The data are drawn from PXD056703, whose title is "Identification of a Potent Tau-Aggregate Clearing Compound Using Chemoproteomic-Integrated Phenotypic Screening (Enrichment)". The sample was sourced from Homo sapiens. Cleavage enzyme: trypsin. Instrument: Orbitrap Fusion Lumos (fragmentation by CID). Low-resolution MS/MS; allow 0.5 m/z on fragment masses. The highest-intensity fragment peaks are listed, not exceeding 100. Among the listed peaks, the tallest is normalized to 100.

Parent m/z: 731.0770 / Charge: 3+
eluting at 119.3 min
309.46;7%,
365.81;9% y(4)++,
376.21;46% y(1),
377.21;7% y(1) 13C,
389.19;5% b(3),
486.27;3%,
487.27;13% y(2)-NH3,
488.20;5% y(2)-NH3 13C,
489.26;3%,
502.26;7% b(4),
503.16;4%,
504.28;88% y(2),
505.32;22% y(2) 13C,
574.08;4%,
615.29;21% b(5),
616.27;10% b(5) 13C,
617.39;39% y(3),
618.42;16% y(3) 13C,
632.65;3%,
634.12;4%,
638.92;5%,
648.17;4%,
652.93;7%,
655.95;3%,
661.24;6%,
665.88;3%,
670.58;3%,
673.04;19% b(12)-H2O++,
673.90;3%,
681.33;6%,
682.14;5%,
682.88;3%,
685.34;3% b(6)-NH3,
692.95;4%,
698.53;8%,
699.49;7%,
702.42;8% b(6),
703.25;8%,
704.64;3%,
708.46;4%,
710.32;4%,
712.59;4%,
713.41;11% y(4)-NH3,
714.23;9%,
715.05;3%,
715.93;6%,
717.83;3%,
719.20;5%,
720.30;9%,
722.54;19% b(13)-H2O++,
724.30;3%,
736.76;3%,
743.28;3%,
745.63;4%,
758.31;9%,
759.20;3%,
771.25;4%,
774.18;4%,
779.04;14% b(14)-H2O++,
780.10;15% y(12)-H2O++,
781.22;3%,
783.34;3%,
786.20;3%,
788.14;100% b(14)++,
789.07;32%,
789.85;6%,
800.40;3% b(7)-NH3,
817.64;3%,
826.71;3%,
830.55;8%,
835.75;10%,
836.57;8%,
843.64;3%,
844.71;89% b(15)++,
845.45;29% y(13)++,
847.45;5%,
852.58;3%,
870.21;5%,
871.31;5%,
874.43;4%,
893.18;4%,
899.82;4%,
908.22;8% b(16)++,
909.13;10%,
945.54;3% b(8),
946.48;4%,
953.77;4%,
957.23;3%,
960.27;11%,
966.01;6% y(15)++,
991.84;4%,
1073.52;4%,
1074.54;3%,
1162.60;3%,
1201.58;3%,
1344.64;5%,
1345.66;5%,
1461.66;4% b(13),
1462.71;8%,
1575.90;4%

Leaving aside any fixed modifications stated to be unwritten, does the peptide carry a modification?
Yes; a TMT 6/10/11-plex tag on K17.

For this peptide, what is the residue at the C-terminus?
Residue: lysine (K).

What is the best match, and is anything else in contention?
FIQLLSDQSDQSVLIQK[TMT6plex]
ID confidence: 99%

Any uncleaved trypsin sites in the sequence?
None present.

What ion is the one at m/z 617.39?
The peak at m/z 617.39 is the ion y(3), which here means the last 3 residues (IQK), charge 1+.

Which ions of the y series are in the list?
y1, y2, y3, y4, y13 and y15.